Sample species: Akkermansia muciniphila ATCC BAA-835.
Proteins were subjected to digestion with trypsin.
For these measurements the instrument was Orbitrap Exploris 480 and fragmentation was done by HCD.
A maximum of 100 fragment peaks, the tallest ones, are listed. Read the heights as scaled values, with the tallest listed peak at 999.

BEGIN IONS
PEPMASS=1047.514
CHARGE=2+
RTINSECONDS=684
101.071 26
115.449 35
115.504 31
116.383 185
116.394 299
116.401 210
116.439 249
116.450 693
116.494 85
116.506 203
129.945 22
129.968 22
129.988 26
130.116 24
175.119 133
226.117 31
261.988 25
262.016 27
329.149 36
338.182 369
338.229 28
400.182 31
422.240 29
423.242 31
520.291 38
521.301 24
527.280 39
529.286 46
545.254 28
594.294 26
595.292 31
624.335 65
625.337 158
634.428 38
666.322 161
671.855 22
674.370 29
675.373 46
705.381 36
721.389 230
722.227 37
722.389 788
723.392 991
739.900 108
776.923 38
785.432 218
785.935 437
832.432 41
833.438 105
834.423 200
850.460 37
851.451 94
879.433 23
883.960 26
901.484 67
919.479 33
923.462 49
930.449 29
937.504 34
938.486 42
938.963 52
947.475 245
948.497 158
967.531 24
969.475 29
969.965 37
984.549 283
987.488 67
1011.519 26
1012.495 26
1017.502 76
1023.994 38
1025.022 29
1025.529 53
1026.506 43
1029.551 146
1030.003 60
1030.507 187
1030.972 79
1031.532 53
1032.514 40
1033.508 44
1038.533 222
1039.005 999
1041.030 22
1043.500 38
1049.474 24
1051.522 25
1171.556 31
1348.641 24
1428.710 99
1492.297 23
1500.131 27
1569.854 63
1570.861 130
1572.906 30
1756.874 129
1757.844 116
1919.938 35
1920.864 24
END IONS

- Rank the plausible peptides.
    AEQASELASRQKEQAEYR (confidence 99%)

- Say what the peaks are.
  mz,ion
175.119,y1
338.182,y2
666.322,y5
923.462,y7
1051.522,y8
739.900,y12++
947.475,y16++
329.149,b3
400.182,b4
1043.500,b10
1171.556,b11
1428.710,b13
1756.874,b16
1919.938,b17
1033.508,y8-H2O
1348.641,y11-NH3
938.486,y16-H2O++
938.963,y16-NH3++
1039.005,parent-NH3++
101.071,immonium Q